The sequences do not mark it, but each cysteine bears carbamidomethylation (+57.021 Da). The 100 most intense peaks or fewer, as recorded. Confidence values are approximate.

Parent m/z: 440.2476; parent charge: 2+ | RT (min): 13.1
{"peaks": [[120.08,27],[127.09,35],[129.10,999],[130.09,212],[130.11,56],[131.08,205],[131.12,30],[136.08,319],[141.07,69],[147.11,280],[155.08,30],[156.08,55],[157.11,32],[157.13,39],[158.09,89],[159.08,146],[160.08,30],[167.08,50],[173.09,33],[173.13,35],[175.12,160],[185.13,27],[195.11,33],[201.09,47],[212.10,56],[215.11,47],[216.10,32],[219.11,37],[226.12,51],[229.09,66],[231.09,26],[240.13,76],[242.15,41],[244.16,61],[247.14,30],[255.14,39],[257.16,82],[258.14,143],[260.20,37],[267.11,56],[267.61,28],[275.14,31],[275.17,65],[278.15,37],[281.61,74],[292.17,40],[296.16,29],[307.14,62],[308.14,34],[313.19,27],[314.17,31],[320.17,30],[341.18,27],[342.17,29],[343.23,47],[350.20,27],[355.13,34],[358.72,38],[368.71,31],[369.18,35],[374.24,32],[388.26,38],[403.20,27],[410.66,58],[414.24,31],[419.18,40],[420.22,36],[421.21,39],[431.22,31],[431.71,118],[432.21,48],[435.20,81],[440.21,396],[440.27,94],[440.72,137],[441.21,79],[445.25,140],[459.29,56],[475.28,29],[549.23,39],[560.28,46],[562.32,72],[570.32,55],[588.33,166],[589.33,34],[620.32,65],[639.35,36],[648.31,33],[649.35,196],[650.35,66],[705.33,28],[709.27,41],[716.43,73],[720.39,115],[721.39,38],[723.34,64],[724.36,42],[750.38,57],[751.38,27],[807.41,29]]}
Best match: YKEAIQK
Reliability: 99%
Molecular formula: C40H66N10O12
Calculated mass: 878.4862 Da
Explained intensity: 38%
Bond coverage: 5 of 6
Protein match: Tetratricopeptide repeat protein 33 (Ttc33, Q9D6K7)
Organism: Mus musculus
Order not shown by the fragments: A4-I5
Annotated peaks:
m/z 129.10: y1-H2O
m/z 130.09: y1-NH3
m/z 130.11: y1-H2O M+1
m/z 136.08: imm. Y
m/z 147.11: y1
m/z 257.16: y2-H2O
m/z 258.14: y2-NH3
m/z 275.14: b2-NH3
m/z 275.17: y2
m/z 292.17: b2
m/z 296.16: internal EAI-H2O
m/z 313.19: internal AIQ
m/z 314.17: internal EAI
m/z 350.20: y6-NH3^2+
m/z 358.72: y6^2+
m/z 403.20: b3-H2O
m/z 421.21: b3
m/z 459.29: y4
m/z 570.32: y5-H2O
m/z 588.33: y5
m/z 589.33: y5 M+1
m/z 716.43: y6

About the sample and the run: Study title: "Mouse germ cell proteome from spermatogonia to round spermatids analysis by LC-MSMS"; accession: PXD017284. Species of origin: Mus musculus. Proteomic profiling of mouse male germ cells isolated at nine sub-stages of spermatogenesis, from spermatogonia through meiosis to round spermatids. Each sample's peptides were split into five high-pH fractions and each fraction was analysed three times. Conditions of this sample: material: male germ cells; fraction: fraction 1. Proteins were proteolysed with trypsin. The peptide ions were fragmented by HCD; the mass spectrometer was Q Exactive HF.